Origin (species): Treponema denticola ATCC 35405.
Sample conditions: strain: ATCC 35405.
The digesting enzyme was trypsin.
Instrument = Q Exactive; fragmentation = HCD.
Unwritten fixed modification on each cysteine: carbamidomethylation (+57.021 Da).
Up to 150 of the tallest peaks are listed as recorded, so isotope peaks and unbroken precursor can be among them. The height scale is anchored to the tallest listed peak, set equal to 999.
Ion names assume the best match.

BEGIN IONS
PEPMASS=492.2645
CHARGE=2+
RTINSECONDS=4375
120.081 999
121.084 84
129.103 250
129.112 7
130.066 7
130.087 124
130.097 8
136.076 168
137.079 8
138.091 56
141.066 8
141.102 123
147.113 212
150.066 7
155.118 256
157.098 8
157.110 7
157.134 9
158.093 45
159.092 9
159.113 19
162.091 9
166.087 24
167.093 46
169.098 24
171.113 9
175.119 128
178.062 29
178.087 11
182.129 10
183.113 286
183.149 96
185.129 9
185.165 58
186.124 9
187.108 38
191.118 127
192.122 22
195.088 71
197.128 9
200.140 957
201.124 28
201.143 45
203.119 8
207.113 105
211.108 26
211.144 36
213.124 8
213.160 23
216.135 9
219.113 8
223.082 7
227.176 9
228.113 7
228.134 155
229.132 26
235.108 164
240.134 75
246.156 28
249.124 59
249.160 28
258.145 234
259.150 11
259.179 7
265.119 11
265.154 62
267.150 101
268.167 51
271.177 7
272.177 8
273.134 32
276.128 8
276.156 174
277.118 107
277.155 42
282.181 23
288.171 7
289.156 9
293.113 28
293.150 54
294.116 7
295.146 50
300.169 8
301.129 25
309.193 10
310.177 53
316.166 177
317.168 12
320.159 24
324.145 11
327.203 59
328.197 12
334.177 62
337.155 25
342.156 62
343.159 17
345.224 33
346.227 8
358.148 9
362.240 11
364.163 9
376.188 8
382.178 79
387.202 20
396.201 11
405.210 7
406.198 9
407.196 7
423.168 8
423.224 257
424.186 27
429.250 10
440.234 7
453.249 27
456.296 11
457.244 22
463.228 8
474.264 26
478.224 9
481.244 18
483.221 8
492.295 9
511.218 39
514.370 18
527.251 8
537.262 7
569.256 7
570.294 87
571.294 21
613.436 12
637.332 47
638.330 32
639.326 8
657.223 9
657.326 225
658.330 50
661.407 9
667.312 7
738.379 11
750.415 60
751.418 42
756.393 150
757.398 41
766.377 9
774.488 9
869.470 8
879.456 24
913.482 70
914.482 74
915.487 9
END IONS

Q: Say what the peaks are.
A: imm. F (120.08), imm. F M+1 (121.08), y1-H2O (129.10), y1-NH3 (130.09), y1 (147.11), internal-VS-CO (159.11), internal-VS-H2O (169.10), internal-LV-CO (185.17), internal-VS (187.11), a2 (200.14), a2 M+1 (201.14), internal-SF-CO (207.11), b2-NH3 (211.11), internal-LV (213.16), b2 (228.13), internal-SF (235.11), internal-FE-CO (249.12), y2-H2O (258.15), y2-H2O M+1 (259.15), internal-FF-CO (267.15), y2 (276.16), internal-FE (277.12), internal-FF (295.15), b3-H2O (309.19), b3-NH3 (310.18), internal-VSF-H2O (316.17), internal-VSF-H2O M+1 (317.17), y5-H2O²⁺ (320.16), b3 (327.20), internal-VSF (334.18), internal-SFF (382.18), y3-H2O (405.21), y3-NH3 (406.20), y3 (423.22), internal-FFE (424.19), internal-VSFF (481.24), internal-SFFE (511.22), y4 (570.29), y4 M+1 (571.29), y5 (657.33), y5 M+1 (658.33), y6-H2O (738.38), y6 (756.39), y6 M+1 (757.40), y7 (869.47)

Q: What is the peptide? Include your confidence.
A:
* NLVSFFEK 99%
Looks chimeric with: AFFGHYLYEVAR [z=3] - y1 (175.12), b2 (219.11), y2 (246.16), y3 (345.22), y4 (474.26), y5 (637.33), y6 (750.42), y7 (913.48)